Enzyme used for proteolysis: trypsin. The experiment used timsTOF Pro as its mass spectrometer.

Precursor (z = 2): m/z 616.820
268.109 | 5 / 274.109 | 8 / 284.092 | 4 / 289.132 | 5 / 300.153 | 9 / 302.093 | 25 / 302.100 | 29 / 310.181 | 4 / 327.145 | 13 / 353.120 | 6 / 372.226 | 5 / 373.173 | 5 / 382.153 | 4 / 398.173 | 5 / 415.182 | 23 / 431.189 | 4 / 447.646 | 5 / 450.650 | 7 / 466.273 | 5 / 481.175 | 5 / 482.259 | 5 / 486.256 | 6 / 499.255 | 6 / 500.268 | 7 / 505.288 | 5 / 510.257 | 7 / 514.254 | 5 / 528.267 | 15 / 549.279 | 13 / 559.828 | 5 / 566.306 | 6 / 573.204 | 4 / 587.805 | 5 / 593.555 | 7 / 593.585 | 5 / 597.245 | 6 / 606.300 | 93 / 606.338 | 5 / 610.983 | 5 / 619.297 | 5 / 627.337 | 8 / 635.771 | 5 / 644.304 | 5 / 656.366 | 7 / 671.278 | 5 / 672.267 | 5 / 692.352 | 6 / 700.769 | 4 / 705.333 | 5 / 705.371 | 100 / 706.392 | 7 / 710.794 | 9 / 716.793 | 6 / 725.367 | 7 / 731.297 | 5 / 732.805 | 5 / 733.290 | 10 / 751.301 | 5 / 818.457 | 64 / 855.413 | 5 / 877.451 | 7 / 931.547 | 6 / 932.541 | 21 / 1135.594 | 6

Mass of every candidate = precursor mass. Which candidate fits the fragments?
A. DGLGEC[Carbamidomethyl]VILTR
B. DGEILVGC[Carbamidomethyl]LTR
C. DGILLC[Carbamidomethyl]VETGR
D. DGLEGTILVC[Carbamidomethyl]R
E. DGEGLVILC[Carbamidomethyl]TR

Best fit: B
b and y ions matched: 1 for A, 10 for B, 0 for C, 2 for D and 4 for E.

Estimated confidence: 99%
Peak labels:
  274.109 a3
  284.092 b3-H2O
  300.153 int(GEI)
  302.100 b3
  372.226 y3-NH3
  415.182 b4
  466.273 y8²⁺
  500.268 a5
  510.257 b5-H2O
  528.267 b5
  549.279 y4
  606.300 y5
  627.337 b6
  705.371 y6
  818.457 y7
  931.547 y8